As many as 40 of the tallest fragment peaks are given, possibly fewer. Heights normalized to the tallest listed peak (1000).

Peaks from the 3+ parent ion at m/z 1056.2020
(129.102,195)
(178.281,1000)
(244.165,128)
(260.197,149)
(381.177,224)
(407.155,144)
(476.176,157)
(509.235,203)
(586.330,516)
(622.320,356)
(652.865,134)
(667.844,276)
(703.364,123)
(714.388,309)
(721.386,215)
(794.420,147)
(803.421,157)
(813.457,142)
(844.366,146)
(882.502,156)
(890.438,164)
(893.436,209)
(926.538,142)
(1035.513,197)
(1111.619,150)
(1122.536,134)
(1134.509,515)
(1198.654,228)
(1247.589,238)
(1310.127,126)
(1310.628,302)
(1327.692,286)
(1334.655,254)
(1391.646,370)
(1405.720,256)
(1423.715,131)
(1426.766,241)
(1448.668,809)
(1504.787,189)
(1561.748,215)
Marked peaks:
- y2 +LK, 260.20
- y7, 890.44
- y9 +DE, 1134.51
- y10 +L, 1247.59
- y12 +GS, 1391.65
- y13 +G, 1448.67
- y14 +L, 1561.75
- b12++, 667.84
- b13 +A, 1405.72
- b13++, 703.36
- b14 +V, 1504.79
- b15++ +T, 803.42
- y1-H2O, 129.10
- b15-H2O++, 794.42
Hits:
- KVLASYLETAEEAVTLGGSLDENC[+57.0215]QEVLK (strong, 90%)
Molecular formula: C136H224N34O50S
Precursor mass error: +2.9 ppm
Explained intensity: 38%
Bonds covered: 10 of 28
Protein match: Pleckstrin homology domain-containing family M member 1 (PLEKHM1, Q9Y4G2)
Location: 774-802
Taxon: Homo sapiens
Neutral mass: 3165.584 Da

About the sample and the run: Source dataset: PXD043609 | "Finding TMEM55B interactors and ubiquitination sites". Organism: Homo sapiens. The sample: strain: U2OS; material: cells; genotype: overexpression of TMEM55B-GFP; extract: GFP immunoprecipitation, gel bands. Protease: trypsin. Fragmentation by HCD; spectra measured on Orbitrap Fusion Lumos.